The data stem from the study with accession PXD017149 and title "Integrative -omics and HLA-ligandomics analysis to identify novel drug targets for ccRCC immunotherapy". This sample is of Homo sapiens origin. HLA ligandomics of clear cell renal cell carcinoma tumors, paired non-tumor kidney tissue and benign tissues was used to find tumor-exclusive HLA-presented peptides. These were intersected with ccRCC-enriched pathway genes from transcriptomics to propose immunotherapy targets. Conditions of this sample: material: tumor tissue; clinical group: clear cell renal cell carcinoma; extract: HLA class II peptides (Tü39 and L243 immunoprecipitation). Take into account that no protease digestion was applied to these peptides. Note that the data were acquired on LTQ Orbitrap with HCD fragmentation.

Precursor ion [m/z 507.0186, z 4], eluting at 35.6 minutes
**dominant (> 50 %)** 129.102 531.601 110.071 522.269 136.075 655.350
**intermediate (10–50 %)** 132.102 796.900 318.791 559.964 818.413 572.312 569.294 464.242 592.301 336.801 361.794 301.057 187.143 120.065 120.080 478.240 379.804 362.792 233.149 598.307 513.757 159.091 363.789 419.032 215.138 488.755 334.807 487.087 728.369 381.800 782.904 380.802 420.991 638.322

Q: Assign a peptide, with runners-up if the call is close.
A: GGARLAEYHAKATEHLSTL (99%)

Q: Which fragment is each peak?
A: {"immonium H": 110.071, "y_1+": 132.102, "immonium Y": 136.075, "y_2-H2O+": 215.138, "y_2+": 233.149, "b_9++": 478.240, "b_10++": 513.757, "b_15+++": 531.601, "b_16+++": 569.294, "b_17+++": 598.307, "b_7-NH3+": 638.322, "b_7+": 655.350, "b_14++": 728.369, "b_15++": 796.900, "b_8+": 818.413}

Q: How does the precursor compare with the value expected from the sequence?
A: m/z calculated: 507.0183. Resulting error: +0.7 ppm.

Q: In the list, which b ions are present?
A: b7, b8, b9, b10, b14, b15, b16 and b17.